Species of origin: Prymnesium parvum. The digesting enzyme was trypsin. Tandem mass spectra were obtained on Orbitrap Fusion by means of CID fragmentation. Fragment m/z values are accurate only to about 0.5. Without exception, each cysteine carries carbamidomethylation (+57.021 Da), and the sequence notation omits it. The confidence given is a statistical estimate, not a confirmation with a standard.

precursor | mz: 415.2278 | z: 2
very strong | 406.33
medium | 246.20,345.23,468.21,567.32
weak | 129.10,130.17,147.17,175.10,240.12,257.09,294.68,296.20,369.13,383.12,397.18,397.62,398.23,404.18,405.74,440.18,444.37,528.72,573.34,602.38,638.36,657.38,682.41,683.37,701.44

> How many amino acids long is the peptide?
Peptide length = 7 residues.

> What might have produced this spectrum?
QQEVVAR [99%]

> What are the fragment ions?
175.10,y1
240.12,b2-NH3
246.20,y2
345.23,y3
369.13,b3-NH3
406.33,p-H2O²⁺
444.37,y4
468.21,b4-NH3
567.32,b5-NH3
573.34,y5
701.44,y6

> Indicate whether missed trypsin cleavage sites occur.
No.

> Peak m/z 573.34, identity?
m/z 573.34 is due to y5, that is, the last 5 residues (EVVAR), charge 1+.